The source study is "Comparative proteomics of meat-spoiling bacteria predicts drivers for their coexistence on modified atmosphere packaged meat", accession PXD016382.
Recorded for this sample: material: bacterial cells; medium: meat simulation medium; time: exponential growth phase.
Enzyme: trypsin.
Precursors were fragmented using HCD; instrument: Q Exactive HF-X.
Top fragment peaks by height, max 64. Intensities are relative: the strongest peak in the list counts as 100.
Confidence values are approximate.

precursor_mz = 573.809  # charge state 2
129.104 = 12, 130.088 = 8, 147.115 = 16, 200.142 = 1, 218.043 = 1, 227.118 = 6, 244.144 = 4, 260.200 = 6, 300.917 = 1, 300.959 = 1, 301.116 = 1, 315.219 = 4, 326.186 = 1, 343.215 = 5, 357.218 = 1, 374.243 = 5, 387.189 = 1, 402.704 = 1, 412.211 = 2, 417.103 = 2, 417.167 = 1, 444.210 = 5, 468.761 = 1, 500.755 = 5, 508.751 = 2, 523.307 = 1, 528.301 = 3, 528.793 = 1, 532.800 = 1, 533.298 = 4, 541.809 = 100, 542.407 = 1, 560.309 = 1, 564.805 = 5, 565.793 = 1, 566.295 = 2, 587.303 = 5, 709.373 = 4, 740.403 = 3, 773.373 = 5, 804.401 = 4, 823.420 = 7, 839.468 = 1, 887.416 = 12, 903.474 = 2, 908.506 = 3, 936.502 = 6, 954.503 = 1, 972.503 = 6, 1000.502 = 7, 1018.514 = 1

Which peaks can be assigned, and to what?
y1-H2O: 129.104
y1-NH3: 130.088
y1: 147.115
b2-NH3: 227.118
b2: 244.144
y2: 260.200
GEN internal: 301.116
a3: 315.219
b3-NH3: 326.186
b3: 343.215
y3-NH3: 357.218
y3: 374.243
b7^2+: 387.189
y7^2+: 402.704
b8^2+: 444.210
b9^2+: 500.755
b5-CH4SO: 523.307
parent-CH4SO^2+: 541.809
y5: 560.309
parent-H2O^2+: 564.805
b5: 587.303
b7-CH4SO: 709.373
y7-CH4SO: 740.403
b7: 773.373
y7: 804.401
b8-CH4SO: 823.420
y8-CH4SO: 839.468
b8: 887.416
y8: 903.474
b9-CH4SO: 936.502
a9: 972.503
b9: 1000.502

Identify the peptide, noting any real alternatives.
{"SRVPM[Oxidation]GENLK": "very strong"}